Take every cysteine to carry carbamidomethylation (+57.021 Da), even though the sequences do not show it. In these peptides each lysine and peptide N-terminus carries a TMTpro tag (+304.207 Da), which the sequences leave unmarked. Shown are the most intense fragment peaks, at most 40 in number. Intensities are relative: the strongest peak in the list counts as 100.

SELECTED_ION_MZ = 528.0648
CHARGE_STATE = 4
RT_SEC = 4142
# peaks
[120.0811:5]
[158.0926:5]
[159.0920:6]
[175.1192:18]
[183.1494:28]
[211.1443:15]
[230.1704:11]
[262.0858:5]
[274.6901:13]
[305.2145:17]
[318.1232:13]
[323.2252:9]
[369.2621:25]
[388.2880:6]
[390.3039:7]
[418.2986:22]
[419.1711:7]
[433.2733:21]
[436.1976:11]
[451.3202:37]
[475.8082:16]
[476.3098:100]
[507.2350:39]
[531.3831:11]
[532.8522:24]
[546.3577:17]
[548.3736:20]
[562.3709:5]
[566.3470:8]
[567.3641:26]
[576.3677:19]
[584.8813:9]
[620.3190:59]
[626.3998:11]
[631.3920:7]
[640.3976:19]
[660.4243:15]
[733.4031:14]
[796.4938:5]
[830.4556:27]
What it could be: {"KVDLSQPLIATCR": 0.99}
Mods: only the fixed ones
Formula: C80[13C]14H163N21[15N]4O26S
Theoretical neutral mass: 2108.2273 Da
Precursor error: +1.3 ppm
Intensity explained: 65%
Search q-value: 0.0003
Protein match: Thiosulfate sulfurtransferase (Tst, P24329)
Organism: Rattus norvegicus
Order taken from the database: V2-D3, T11-C12
Fragment matches: y(1)-NH3 158.0926; y(1) 175.1192; internal PL-CO 183.1494; internal PL 211.1443; internal TC 262.0858; intact tag 305.2145; y(2)-NH3 318.1232; b(1)²⁺ 369.2621; y(3)-NH3 419.1711; y(3) 436.1976; b(3)²⁺ 476.3098; y(4) 507.2350; b(4)²⁺ 532.8522; b(5)-H2O²⁺ 567.3641; b(5)²⁺ 576.3677; y(5) 620.3190; b(6)-H2O²⁺ 631.3920; b(6)²⁺ 640.3976; y(6) 733.4031; y(7) 830.4556

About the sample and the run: Species of origin: Rattus norvegicus. Recorded for this sample: strain: Wistar (RjHan:WI), male; material: liver; fraction: 1. Digested with trypsin. Tandem mass spectra were obtained on Q Exactive HF by means of HCD fragmentation.